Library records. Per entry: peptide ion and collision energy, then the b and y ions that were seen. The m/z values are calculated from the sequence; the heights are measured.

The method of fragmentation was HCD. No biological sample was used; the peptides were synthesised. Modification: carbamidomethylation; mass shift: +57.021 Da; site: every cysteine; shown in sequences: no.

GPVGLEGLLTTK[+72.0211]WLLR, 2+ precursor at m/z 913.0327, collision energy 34
155.08/0.415 b_2
175.12/0.150 y_1
254.15/0.182 b_3
288.20/0.075 y_2
311.17/0.195 b_4
401.29/0.080 y_3
424.26/0.102 b_5
553.30/0.078 b_6
587.37/0.122 y_4
610.32/0.047 b_7
723.40/0.048 b_8
787.48/0.094 y_5
888.53/0.203 y_6
989.58/0.554 y_7
1102.66/0.719 y_8
1215.75/0.218 y_9
1272.77/1.000 y_10
1401.81/0.804 y_11
1514.89/0.163 y_12
1571.92/0.475 y_13
1670.98/0.107 y_14

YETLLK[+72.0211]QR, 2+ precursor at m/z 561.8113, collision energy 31
175.12/0.250 y_1
293.11/0.559 b_2
303.18/0.204 y_2
308.69/0.044 y_4 2+
365.23/0.013 y_5 2+
394.16/0.208 b_3
415.76/0.010 y_6 2+
503.29/0.485 y_3
507.24/0.028 b_4
616.38/0.747 y_4
729.46/0.346 y_5
830.51/1.000 y_6
959.55/0.217 y_7

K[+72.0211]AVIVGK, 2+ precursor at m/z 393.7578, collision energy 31
147.11/1.000 y_1
204.13/0.610 y_2
272.16/0.421 b_2
303.20/0.501 y_3
371.23/0.506 b_3
416.29/0.336 y_4
484.31/0.220 b_4
515.36/0.425 y_5
583.38/0.011 b_5
586.39/0.480 y_6
640.40/0.042 b_6

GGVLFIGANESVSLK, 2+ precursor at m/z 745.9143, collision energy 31
115.05/0.018 b_2
147.11/0.315 y_1
214.12/0.636 b_3
260.20/0.068 y_2
327.20/0.322 b_4
347.23/0.304 y_3
474.27/0.275 b_5
509.28/0.105 y_10 2+
533.33/0.159 y_5
582.82/0.030 y_11 2+
662.37/0.054 y_6
717.40/0.004 y_14 2+
776.41/0.102 y_7
829.46/0.025 b_9
847.45/0.175 y_8
904.47/1.000 y_9
1017.56/0.503 y_10
1144.60/0.004 b_12
1164.63/0.238 y_11
1277.71/0.060 y_12
1344.72/0.003 b_14

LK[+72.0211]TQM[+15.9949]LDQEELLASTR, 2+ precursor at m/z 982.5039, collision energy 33
175.12/0.634 y_1
276.17/0.262 y_2
314.21/0.620 b_2
363.20/0.568 y_3
415.26/0.239 b_3
434.24/0.919 y_4
543.31/0.135 b_4
547.32/0.448 y_5
660.40/0.328 y_6
690.35/0.151 b_5
775.38/0.101 y_13 2+
789.45/0.386 y_7
803.43/0.081 b_6
918.49/0.413 y_8
1046.55/0.852 y_9
1161.57/1.000 y_10
1274.66/0.682 y_11
1421.69/0.337 y_12
1549.75/0.232 y_13
1650.80/0.396 y_14

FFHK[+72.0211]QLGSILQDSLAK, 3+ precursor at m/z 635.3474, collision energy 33
147.11/0.503 y_1
218.15/0.188 y_2
267.15/0.087 y_5 2+
331.23/0.052 y_3
380.69/0.078 b_5 2+
387.72/0.085 y_7 2+
418.27/0.296 y_4
432.20/0.141 b_3
533.29/0.304 y_5
632.32/0.179 b_4
661.35/0.618 y_6
760.38/0.371 b_5
774.44/1.000 y_7
873.46/0.243 b_6
887.52/0.172 y_8
930.48/0.117 b_7
974.55/0.109 y_9
1017.52/0.404 b_8
1031.57/0.171 y_10
1130.60/0.075 b_9

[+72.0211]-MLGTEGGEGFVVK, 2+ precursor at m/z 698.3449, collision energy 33
147.11/0.369 y_1
204.07/0.290 b_1
246.18/0.306 y_2
317.15/0.527 b_2
345.25/0.196 y_3
374.17/0.349 b_3
475.22/0.070 b_4
492.32/0.091 y_4
549.34/0.231 y_5
661.29/0.024 b_6
678.38/0.090 y_6
735.40/0.256 y_7
792.43/1.000 y_8
847.35/0.024 b_8
921.47/0.487 y_9
1022.52/0.243 y_10
1079.54/0.695 y_11
1192.62/0.057 y_12